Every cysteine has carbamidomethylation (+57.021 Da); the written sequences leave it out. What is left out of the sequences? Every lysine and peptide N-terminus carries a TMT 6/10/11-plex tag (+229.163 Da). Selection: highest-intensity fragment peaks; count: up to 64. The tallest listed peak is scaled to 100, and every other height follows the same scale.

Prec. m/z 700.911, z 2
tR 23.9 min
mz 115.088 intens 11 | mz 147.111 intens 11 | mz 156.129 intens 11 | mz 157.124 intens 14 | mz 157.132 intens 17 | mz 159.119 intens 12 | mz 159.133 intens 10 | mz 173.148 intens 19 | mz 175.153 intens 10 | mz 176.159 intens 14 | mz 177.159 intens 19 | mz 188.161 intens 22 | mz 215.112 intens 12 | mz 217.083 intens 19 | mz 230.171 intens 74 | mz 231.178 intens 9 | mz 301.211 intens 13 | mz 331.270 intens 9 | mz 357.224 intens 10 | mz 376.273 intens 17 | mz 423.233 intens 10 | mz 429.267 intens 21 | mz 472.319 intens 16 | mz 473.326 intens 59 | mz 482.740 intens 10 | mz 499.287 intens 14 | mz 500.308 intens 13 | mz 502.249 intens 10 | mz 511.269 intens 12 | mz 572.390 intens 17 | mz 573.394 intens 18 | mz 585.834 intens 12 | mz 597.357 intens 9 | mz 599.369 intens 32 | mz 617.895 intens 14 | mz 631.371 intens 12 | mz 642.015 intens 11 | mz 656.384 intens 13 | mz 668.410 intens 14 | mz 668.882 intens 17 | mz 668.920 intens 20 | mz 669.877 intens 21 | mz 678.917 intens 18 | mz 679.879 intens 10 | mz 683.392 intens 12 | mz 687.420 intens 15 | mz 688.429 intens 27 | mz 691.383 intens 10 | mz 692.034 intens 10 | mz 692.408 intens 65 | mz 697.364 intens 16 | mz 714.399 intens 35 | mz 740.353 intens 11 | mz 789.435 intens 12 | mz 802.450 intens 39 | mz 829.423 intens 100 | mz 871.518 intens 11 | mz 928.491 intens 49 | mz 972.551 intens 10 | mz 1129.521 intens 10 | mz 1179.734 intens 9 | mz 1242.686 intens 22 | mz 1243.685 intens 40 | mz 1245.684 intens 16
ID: GAAAVDDVPK [near certain, 99%]
PTMs: only the fixed ones
Elemental formula: C56[13C]8H107N13[15N]2O19
Bond coverage: 7 of 9
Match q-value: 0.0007
Source protein: Uncharacterized protein (HaLaN_29551, A0A6A0AEG6)
Residues whose order the peaks leave open: G1-A3
Marked peaks:
230.171	whole tag
376.273	y1
429.267	b3
473.326	y2
500.308	b4
572.390	y3
599.369	b5
687.420	y4
714.399	b6
802.450	y5
829.423	b7
928.491	b8
972.551	y7

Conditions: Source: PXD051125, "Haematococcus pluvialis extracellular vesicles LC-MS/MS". The proteins were cleaved with trypsin.